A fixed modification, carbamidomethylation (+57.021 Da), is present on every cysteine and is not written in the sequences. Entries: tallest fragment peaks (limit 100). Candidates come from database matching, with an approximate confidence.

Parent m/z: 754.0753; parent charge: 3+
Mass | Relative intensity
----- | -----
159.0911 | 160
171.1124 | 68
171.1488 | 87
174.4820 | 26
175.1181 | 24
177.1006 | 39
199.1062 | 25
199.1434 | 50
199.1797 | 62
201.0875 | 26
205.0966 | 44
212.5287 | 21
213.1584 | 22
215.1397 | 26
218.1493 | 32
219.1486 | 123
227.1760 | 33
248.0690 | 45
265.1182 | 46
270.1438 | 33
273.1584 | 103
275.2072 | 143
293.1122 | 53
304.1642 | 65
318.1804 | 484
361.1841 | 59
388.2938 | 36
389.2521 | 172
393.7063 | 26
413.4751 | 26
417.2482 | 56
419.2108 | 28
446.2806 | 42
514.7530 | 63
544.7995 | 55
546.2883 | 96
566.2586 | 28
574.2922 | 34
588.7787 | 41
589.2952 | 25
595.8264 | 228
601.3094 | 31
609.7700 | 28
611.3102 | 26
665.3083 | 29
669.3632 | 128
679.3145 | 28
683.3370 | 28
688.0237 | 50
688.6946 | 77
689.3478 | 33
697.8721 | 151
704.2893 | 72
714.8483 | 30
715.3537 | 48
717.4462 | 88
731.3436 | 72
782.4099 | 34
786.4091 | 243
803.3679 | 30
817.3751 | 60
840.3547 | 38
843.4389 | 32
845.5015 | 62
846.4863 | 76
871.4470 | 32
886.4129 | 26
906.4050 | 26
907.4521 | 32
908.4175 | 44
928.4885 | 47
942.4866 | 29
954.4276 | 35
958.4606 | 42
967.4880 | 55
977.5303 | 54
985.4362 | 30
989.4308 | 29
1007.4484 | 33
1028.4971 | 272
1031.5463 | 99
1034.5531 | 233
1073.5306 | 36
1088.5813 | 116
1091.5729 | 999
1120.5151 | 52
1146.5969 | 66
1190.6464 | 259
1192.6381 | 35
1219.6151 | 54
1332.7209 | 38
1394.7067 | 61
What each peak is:
| m/z | ion |
|---|---|
| 218.15 | y2 |
| 845.50 | y8 |
| 1088.58 | y11 |
| 544.80 | y11++ |
| 1219.62 | y12 |
| 1332.72 | y13 |
| 967.49 | y18++ |
| 1031.55 | y19++ |
| 688.02 | y19+++ |
| 199.14 | b2 |
| 928.49 | b8 |
| 601.31 | y12-H2O++ |
| 871.45 | b16-H2O++ |
| 171.15 | a2 |
Shortlist:
* VVKEELTELMGGEESKIAVAK | very likely, 90%
Mods: none
Calculated mass: 2259.2032 Da
Precursor error: +0.4 ppm
Share of listed intensity explained: 11%
Bonds covered: 7 of 20
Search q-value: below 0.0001
Source protein: Signal recognition particle protein (ffh, A0ABN3Z955)
Protein positions: 78-98
Observed mass: 2259.204 Da

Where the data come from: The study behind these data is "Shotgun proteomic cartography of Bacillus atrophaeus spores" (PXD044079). Organism(s): Bacillus atrophaeus ATCC 9372. Protein cleavage by trypsin. Note that the instrument was Q Exactive HF.